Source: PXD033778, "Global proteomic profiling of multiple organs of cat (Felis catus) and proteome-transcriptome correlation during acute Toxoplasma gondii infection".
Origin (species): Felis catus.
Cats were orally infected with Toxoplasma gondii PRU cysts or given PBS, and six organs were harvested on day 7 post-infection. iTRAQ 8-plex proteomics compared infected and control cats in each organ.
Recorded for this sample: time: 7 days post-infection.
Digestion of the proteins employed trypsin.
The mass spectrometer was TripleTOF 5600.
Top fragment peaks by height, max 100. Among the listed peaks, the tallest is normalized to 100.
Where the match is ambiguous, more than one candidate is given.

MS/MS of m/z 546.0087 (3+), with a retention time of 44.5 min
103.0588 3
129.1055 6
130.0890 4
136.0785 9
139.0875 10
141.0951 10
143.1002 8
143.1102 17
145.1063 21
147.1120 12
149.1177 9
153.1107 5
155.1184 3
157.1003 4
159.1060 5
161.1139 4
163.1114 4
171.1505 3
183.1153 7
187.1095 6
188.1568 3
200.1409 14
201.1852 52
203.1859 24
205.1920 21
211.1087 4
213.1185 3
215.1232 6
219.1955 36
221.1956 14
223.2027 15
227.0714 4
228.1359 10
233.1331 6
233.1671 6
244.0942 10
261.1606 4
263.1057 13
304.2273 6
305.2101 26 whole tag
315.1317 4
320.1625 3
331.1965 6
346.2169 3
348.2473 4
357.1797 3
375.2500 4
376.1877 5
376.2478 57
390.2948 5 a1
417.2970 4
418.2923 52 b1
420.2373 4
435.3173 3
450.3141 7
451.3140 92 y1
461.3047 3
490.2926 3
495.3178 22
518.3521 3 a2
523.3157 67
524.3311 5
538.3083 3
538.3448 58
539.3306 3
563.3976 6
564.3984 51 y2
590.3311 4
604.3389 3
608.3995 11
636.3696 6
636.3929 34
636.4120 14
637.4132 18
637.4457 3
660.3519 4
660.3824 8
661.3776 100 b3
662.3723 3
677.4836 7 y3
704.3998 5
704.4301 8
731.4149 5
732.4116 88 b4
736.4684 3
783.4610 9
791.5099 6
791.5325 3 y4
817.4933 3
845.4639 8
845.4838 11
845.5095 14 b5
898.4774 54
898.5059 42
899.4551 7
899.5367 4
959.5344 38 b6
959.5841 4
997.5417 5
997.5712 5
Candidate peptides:
1. (+304.21)-LQDAINILK(+304.21), 99%
Formula: C60[13C]14H130N18[15N]2O20; Theoretical neutral mass: 1635.0181 Da; Error: -8.4 ppm; Bonds covered: 7 of 8; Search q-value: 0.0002; From protein: PROP1-like PPR domain-containing protein (LRPPRC, A0ABI7XU63); Position in protein: 774-782; Neutral mass: 1635.004 Da; Order not shown by the fragments: Q2-D3